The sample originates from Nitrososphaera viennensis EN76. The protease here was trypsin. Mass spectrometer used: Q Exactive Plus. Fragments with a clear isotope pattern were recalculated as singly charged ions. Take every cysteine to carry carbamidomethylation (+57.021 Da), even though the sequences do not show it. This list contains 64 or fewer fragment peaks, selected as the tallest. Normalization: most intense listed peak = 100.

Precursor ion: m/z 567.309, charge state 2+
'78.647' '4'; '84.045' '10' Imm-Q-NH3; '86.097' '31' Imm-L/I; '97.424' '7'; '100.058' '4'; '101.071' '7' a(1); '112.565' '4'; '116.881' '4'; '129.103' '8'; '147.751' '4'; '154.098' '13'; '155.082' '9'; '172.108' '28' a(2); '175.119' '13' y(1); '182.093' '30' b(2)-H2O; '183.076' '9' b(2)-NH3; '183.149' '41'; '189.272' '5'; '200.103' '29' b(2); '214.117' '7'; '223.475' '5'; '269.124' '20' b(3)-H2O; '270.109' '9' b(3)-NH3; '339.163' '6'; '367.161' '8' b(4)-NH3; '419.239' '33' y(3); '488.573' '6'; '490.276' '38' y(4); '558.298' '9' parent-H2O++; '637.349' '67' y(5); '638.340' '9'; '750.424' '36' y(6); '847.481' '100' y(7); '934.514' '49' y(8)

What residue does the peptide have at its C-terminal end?
The residue is arginine (R).

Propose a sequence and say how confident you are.
1. QASPLFAPFR (99%)

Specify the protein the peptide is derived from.
Delta-aminolevulinic acid dehydratase (hemB21, A0A060HM47), residues 207 to 216.

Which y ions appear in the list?
y1, y3, y4, y5, y6, y7 and y8.